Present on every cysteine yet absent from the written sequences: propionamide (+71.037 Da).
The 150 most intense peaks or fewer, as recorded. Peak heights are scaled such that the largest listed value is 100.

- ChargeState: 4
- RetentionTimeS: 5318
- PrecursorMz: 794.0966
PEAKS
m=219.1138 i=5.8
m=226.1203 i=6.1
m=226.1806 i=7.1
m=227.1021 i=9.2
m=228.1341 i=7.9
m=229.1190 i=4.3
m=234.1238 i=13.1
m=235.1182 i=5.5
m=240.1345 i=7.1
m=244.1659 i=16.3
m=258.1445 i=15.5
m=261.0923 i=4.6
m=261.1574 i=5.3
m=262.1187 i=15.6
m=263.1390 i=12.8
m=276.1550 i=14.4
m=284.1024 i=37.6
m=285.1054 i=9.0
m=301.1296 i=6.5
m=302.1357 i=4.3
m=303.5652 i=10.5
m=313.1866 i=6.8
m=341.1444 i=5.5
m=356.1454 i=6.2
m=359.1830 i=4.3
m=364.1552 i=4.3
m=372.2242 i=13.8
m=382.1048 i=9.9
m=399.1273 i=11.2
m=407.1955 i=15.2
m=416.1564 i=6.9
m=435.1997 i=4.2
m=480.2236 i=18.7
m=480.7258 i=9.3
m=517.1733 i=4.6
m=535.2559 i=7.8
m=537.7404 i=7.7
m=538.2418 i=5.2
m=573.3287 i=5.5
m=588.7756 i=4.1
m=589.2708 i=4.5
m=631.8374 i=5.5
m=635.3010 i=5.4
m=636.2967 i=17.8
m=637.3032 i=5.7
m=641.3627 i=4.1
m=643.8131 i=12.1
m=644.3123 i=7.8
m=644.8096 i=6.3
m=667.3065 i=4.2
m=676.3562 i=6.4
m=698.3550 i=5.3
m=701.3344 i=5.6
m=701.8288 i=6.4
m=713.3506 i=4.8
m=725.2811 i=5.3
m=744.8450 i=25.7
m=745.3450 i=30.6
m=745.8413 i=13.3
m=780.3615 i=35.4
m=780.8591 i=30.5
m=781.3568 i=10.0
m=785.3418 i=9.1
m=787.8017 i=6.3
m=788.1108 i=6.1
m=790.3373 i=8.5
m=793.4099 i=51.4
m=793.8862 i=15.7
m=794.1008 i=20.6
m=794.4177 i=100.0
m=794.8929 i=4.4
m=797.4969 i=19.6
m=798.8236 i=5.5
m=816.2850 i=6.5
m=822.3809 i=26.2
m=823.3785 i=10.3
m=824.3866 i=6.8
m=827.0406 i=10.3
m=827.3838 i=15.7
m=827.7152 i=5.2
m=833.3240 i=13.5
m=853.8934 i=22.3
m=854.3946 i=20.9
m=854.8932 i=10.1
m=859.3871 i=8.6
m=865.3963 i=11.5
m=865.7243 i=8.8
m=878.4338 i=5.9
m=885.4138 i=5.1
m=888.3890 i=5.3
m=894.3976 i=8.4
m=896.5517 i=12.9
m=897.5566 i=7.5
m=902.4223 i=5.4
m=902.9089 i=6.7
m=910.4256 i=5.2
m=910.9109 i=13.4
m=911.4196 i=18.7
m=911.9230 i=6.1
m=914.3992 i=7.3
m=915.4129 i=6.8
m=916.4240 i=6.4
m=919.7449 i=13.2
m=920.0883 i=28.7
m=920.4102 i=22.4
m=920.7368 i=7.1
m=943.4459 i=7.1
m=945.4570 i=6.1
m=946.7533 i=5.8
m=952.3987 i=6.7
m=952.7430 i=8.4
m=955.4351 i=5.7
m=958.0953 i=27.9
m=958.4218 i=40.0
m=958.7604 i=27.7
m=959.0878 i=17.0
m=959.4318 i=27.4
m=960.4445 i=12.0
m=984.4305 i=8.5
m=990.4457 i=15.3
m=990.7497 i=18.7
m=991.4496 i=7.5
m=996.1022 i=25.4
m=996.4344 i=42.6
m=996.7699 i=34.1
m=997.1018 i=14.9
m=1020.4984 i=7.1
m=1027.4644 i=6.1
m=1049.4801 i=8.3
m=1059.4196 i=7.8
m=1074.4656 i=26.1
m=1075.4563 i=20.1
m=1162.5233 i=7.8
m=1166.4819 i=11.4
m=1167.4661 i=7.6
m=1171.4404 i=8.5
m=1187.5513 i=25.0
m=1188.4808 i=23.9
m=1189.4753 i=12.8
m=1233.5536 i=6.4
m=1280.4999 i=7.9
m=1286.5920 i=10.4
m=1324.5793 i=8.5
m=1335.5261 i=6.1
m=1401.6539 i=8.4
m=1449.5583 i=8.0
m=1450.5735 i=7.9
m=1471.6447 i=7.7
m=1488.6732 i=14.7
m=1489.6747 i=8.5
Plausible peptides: {"WNDYDRPEEFNFASDVLDHWTQMEK at M+1": "tentative", "WNDYDRPEEFN[+0.9840]FASDVLDHWTQMEK": "speculative"}
Deamidation and a 13C precursor both add about 1 Da.
Source protein: Acyl-coenzyme A synthetase ACSM1, mitochondrial (ACSM1, Q9BEA2)
Measured neutral mass: 3172.357 Da (M+1 peak)
Fragment annotation under the best match: 219.1138 is FA internal, 227.1021 is PE internal, 229.1190 is LD internal, 234.1238 is FN-CO internal, 258.1445 is y2-H2O, 261.0923 is ME internal, 262.1187 is FN internal, 276.1550 is y2, 284.1024 is b2-NH3, 285.1054 is b2-NH3 iso1, 301.1296 is b2, 302.1357 is SDV internal, 356.1454 is PEE internal, 399.1273 is b3-NH3, 407.1955 is y3, 416.1564 is b3, 435.1997 is YDR internal, 480.2236 is y7++, 480.7258 is y7++ iso1, 535.2559 is y4, 537.7404 is y8++, 538.2418 is y8++ iso1, 635.3010 is y10-NH3++, 636.2967 is y5, 637.3032 is y5 iso1, 643.8131 is y10++, 644.3123 is y10++ iso1, 644.8096 is y10++ iso2, 701.3344 is y11++, 725.2811 is b11-NH3++, 744.8450 is y12++, 745.3450 is y12++ iso1, 745.8413 is y12++ iso2, 780.3615 is y13++, 780.8591 is y13++ iso1, 781.3568 is y13++ iso2, 798.8236 is b12-NH3++, 822.3809 is y6, 823.3785 is y6 iso1, 824.3866 is y6 iso2, 827.0406 is y20+++, 833.3240 is b6-NH3, 853.8934 is y14++, 854.3946 is y14++ iso1, 854.8932 is y14++ iso2, 865.3963 is y21+++, 865.7243 is y21+++ iso1, 910.9109 is y15++, 911.4196 is y15++ iso1, 911.9230 is y15++ iso2, 919.7449 is y22+++, 958.0953 is y23+++, 958.4218 is y23+++ iso1, 958.7604 is y23+++ iso2, 959.0878 is y23+++ iso3, 996.1022 is y24+++, 996.4344 is y24+++ iso1, 996.7699 is y24+++ iso2, 997.1018 is y24+++ iso3, 1059.4196 is b8-NH3, 1074.4656 is y8, 1187.5513 is y9, 1335.5261 is b10-NH3, 1401.6539 is y11, 1449.5583 is b11-NH3, 1450.5735 is b11-NH3 iso1, 1471.6447 is y12-NH3, 1488.6732 is y12, 1489.6747 is y12 iso1

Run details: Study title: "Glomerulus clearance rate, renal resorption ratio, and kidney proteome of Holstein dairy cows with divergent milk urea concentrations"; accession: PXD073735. The sample material stems from Bos taurus. Recorded for this sample: strain: German Holstein; material: kidney cortex and medulla; medium: total mixed ration, 15% crude protein. Peptides were produced with trypsin as the protease. Acquisition instrument: Q Exactive HF.